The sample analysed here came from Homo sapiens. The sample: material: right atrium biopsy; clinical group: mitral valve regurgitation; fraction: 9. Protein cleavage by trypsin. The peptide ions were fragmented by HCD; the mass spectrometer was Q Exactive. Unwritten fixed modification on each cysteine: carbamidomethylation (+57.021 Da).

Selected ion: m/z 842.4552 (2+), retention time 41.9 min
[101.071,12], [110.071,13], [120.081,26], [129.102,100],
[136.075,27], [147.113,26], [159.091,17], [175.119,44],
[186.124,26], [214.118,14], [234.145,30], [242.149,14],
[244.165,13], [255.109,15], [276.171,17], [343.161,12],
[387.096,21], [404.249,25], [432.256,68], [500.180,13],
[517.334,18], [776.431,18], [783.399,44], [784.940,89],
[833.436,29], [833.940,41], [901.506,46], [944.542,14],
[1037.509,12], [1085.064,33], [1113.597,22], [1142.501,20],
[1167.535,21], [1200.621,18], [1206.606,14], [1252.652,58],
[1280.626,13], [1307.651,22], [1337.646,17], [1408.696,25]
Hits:
#1 DRLVSPDLQLDASVR, probability 90%
PTMs: none | Elemental formula: C71H122N22O25 | Monoisotopic mass: 1682.8951 Da | Mass error: +0.4 ppm | Matched intensity: 44% | Cleavages seen: 6 of 14 | Observed mass: 1682.896 Da
Labelled peaks: y14++ (784.940); y4 (432.256); b11 (1252.652); y8 (901.506); b7 (783.399); y1 (175.119); prec-NH3++ (833.940); y10 (1113.597); y14-NH3++ (776.431); y11 (1200.621); b2-NH3 (255.109); int(LQ) (242.149); Q immonium (101.071)